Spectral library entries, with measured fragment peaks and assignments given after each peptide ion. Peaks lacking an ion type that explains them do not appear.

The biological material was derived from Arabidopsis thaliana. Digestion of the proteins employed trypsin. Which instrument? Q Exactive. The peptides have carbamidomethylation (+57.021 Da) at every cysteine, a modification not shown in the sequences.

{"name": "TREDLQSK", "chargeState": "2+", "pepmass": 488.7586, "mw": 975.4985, "mz_array": [129.103,130.087,147.114,216.136,234.146,241.130,475.290,479.756,480.246,502.229,615.314,715.379,743.373,802.413,830.413], "intensity_array": [1.000,0.435,0.714,0.182,0.425,0.082,0.094,0.147,0.182,0.786,0.517,0.163,0.592,0.167,0.207], "ann": ["y1-H2O","y1-NH3","y1","y2-H2O","y2","b2-NH3","y4","precursor-H2O++","precursor-NH3++","b4","b5","a6","b6","a7","b7"]}
Estimated confidence: 98%

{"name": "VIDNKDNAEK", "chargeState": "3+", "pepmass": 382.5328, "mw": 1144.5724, "mz_array": [129.103,130.087,147.114,185.166,229.118,230.079,258.146,276.157,347.195,352.687,409.705,458.707,461.238,467.220,559.245,576.264,704.364,818.401,933.424], "intensity_array": [1.000,0.400,0.520,0.882,0.067,0.079,0.182,0.076,0.059,0.098,0.327,0.193,0.107,0.282,0.072,0.520,0.326,0.104,0.237], "ann": ["y1-H2O","y1-NH3","y1","a2","internal-ID","internal-DN","y2-H2O","y2","y3","y6++","y7++","y8-NH3++","y4","y8++","y5-NH3","y5","y6","y7","y8"]}
Estimated confidence: 99%

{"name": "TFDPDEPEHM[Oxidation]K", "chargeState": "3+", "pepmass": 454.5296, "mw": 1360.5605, "mz_array": [120.082,129.103,130.087,147.114,221.129,249.125,294.148,328.114,342.132,364.157,431.208,467.720,499.717,593.309,657.306,837.371,901.373], "intensity_array": [0.584,0.554,0.280,0.309,1.000,0.118,0.108,0.201,0.158,0.106,0.128,0.146,0.250,0.238,0.308,0.106,0.095], "ann": ["imm(F)","y1-H2O","y1-NH3","y1","a2","b2","y2","internal-DPD","internal-PDE","b3","y3","y8-CH4SO++","y8++","y5-CH4SO","y5","y7-CH4SO","y7"]}
Estimated confidence: 99%

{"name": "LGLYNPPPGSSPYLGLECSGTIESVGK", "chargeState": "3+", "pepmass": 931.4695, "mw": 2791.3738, "mz_array": [129.103,136.076,143.119,171.114,204.135,215.139,278.115,284.199,390.236,519.280,523.253,544.276,561.305,632.370,658.359,790.436,877.466,1037.500,1065.545,1083.551,1116.542,1148.537,1166.542,1336.649,1343.660], "intensity_array": [0.508,0.558,0.307,0.300,0.890,0.306,0.244,0.347,0.593,0.594,0.241,0.382,0.549,0.298,0.249,0.657,0.671,1.000,0.288,0.375,0.257,0.268,0.817,0.690,0.411], "ann": ["y1-H2O","imm(Y)","a2","b2","y2","internal-TI","internal-YN","b3","y4","y5","internal-PPPGSS","b5-NH3","b5","y6","b6","y8","y9","y10","b11-H2O","b11","y22++","y11-H2O","y11","y13","b13"]}
Estimated confidence: 99%

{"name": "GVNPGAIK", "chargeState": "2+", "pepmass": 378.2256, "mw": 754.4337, "mz_array": [129.103,130.087,147.114,155.082,157.098,212.105,214.119,226.120,242.186,243.159,260.198,269.126,271.141,331.235,339.204,340.163,388.256,485.311,582.329,599.354], "intensity_array": [1.000,0.043,0.109,0.042,0.162,0.050,0.011,0.210,0.012,0.061,0.059,0.048,0.028,0.049,0.115,0.132,0.094,0.422,0.068,0.308], "ann": ["a2","y1-NH3","y1","internal-PG","b2","internal-NP","internal-VN","internal-PGA","y2-H2O","y5++","y2","internal-NPG","b3","y3","internal-PGAI","internal-NPGA","y4","y5","y6-NH3","y6"]}
Estimated confidence: 99%